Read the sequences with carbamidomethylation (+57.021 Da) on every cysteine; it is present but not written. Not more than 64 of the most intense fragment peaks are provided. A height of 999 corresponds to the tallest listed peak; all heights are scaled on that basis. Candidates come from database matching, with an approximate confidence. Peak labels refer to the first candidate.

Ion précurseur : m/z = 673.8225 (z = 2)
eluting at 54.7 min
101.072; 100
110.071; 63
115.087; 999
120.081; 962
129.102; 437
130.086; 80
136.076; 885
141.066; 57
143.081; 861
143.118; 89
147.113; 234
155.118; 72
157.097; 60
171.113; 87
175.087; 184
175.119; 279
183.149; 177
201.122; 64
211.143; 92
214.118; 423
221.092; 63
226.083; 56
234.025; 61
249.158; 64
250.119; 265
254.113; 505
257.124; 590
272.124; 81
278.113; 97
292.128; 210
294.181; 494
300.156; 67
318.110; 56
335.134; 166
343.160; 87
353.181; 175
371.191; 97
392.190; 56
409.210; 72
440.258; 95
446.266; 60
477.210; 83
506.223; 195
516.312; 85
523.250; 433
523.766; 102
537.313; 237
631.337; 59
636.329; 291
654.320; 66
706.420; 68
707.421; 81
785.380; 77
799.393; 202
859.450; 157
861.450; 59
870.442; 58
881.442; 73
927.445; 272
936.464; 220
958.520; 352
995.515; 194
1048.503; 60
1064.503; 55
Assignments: y1 = 147.113, y2 = 294.181, y3 = 409.210, y4 = 523.250, y5 = 636.329, y6 = 799.393, y7 = 870.442, y8 = 927.445, b1 = 143.081, b2 = 257.124, b4 = 477.210, y1-18 = 129.102, y1-17 = 130.086, y4-17 = 506.223, a1 = 115.087, a3 = 392.190, int. YG = 221.092, int. NY-28 = 250.119, int. NY = 278.113, int. YGA = 292.128, int. NYG = 335.134, int. IND = 343.160, F immonium = 120.081, Y immonium = 136.076
Putative peptide: [Carbamyl]-VNYGAYINDFK, 99%
Mods: carbamylation on the N-terminus
Molecular formula: C62H87N15O19
Calculated monoisotopic mass: 1345.6303 Da
Precursor mass error: +0.1 ppm
Explained intensity: 62%
Cleavages seen: 10 of 10
Source protein: Beta-galactosidase (GLB1, P16278)
Position in protein: 483-493
Organism: Homo sapiens
Neutral mass: 1345.630 Da
Order not shown by the fragments: none

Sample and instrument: Sample species: Homo sapiens. The digest was prepared with trypsin. Peptide fragmentation: HCD.